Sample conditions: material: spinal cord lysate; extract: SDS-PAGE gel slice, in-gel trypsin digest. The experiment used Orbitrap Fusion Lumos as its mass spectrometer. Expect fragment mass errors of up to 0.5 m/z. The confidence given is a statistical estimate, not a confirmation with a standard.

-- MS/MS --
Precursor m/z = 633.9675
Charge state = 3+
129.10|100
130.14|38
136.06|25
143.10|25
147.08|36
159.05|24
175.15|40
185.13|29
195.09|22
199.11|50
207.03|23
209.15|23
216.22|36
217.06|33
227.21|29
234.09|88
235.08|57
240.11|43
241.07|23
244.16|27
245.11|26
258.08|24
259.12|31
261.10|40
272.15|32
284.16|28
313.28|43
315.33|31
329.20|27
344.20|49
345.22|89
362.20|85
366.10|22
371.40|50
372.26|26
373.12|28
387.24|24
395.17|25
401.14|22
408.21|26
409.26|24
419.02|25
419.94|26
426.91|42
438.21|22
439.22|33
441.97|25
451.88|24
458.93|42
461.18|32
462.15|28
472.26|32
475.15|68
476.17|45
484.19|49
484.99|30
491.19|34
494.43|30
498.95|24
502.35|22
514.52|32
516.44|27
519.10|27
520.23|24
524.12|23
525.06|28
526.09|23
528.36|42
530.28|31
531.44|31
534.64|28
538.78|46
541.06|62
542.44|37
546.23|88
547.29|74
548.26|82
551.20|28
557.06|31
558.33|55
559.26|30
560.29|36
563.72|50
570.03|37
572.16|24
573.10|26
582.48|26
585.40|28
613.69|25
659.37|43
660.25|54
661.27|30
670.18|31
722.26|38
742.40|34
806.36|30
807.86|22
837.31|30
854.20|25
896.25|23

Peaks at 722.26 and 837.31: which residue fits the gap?
The spacing comes out at 115.05. That corresponds to aspartate (D), residue mass 115.03.

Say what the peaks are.
- 147.08: y1
- 234.09: y2
- 362.20: y3
- 475.15: y4
- 546.23: y5
- 659.37: y6
- 806.36: y7
- 366.10: b3
- 722.26: b6
- 837.31: b7
- 484.19: b8 2+
- 129.10: y1-H2O
- 207.03: a2

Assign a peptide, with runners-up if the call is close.
M[Oxidation]SMKEVDEQM[Oxidation]LAIQSK
How sure: 90%
Could also be: MSM[Oxidation]KEVDEQM[Oxidation]LAIQSK - 5%
Same sequence; the site is what is uncertain.

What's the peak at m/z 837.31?
mz=837.31; ion=b7; description=the first 7 residues (MSMKEVD), charge 1+